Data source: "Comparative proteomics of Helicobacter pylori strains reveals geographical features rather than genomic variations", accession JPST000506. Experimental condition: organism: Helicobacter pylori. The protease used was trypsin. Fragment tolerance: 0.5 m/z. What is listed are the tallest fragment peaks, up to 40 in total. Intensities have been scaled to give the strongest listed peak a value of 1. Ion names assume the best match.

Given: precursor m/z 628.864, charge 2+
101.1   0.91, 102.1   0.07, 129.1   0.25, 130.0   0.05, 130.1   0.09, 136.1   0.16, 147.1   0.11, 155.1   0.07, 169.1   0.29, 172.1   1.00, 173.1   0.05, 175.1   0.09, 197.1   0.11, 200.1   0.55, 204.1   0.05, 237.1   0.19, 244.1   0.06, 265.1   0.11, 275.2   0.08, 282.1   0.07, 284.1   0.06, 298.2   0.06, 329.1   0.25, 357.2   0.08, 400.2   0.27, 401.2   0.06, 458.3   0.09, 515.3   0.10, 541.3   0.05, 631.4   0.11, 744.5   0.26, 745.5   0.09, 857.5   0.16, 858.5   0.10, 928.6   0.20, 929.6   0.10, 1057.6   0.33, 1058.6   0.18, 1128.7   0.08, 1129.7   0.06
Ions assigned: 147.1 -> y1 +K | 357.2 -> y3 +PL | 1057.6 -> y10 | 1128.7 -> y11 +A | 200.1 -> b2 +KA | 129.1 -> y1-H2O | 282.1 -> b3-NH3 | 101.1 -> a1 | 172.1 -> a2 | 400.2 -> a4 | 1058.6 -> y10 isotope | 1129.7 -> y11 isotope
Best candidate: KAVEAQSVSPLK (confidence 90%)
Elemental formula: C55H97N15O18 | Explained intensity: 55% | Bonds covered: 4 of 11 | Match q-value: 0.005 | Neutral mass: 1255.713 Da